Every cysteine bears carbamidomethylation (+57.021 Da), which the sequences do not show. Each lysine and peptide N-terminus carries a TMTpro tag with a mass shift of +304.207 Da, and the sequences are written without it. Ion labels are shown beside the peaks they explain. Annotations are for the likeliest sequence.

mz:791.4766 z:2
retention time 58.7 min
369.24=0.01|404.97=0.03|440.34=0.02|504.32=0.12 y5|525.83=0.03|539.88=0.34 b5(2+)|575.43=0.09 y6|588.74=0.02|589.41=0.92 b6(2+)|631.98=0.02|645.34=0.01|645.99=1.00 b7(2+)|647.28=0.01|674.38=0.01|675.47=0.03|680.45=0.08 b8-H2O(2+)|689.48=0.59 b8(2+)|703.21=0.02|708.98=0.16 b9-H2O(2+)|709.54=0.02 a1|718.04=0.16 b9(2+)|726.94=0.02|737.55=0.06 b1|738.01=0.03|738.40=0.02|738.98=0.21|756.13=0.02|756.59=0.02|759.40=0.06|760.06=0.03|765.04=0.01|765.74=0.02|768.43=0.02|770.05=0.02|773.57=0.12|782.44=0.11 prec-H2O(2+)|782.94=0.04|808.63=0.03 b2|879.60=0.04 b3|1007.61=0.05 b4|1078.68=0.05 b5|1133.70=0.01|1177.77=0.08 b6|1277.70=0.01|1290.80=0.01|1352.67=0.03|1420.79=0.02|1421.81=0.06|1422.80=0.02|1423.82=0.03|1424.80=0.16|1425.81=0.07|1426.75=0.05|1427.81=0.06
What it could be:
  KAAQAVLSGE (confidence 99%)
Modified residues: only the fixed ones
Elemental formula: C57[13C]14H122N14[15N]4O21
Calculated monoisotopic mass: 1580.9383 Da
Precursor error: +0.2 ppm
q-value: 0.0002
Protein: Phosphoenolpyruvate-protein phosphotransferase (KY5_1120, A0A291Q3P3)
Neutral mass: 1580.939 Da
Residues the ladder does not order: none

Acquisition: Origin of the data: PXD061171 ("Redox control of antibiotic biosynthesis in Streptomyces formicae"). The sample material stems from Streptomyces formicae. Conditions of this sample: material: whole-cell biomass; medium: SFM agar; time: 5 days growth. The peptides come from proteins digested with trypsin. Spectra were acquired by CID fragmentation; the instrument was Orbitrap Eclipse. Low-resolution MS/MS; allow 0.5 m/z on fragment masses.